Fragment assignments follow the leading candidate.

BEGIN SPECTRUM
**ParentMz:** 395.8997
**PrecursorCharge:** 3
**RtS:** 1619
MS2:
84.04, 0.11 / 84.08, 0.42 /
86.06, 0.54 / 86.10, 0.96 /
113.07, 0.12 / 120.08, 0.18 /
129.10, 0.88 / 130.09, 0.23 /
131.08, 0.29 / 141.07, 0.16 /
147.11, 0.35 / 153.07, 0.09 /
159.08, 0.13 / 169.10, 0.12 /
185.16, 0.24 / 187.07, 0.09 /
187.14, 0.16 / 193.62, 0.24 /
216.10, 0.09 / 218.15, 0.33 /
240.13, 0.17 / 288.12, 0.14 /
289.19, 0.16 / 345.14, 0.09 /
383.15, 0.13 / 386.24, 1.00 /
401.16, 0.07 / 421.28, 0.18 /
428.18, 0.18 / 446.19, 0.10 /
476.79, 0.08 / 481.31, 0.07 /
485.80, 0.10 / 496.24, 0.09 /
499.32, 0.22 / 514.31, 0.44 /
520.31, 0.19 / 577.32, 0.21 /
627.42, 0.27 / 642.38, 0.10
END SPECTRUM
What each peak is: 84.04 is immonium E-H2O, 84.08 is immonium K-NH3, 86.10 is immonium L/I, 129.10 is y1-H2O, 130.09 is y1-NH3, 131.08 is a1, 147.11 is y1, 159.08 is b1, 169.10 is int. PA, 187.07 is int. GE, 193.62 is y4++, 216.10 is b2, 218.15 is y2, 240.13 is int. PAA, 288.12 is int. GET, 289.19 is y3, 345.14 is b3, 386.24 is y4, 421.28 is y8++, 428.18 is b4-H2O, 446.19 is b4, 476.79 is y9-H2O++, 485.80 is y9++, 499.32 is y5, 514.31 is y10++, 627.42 is y6
Putative peptide: [Carbamidomethyl]-TGETIKIPAAK, probability 90%
Formula: C52H92N14O17; Theoretical neutral mass: 1184.6765 Da; Error: +0.7 ppm; Backbone bonds with an ion: 10 of 10; From protein: Bacterial DNA-binding family protein (hupB, A0A081V8L5); Residues: 65-75; Observed mass: 1184.677 Da; Order not shown by the fragments: none

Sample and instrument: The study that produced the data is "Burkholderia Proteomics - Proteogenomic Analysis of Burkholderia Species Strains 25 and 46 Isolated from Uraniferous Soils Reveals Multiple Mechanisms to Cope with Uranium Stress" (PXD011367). Species sampled: Burkholderia sp. H5.7(2011). Digestion protease: trypsin. Analysis was carried out on Q Exactive.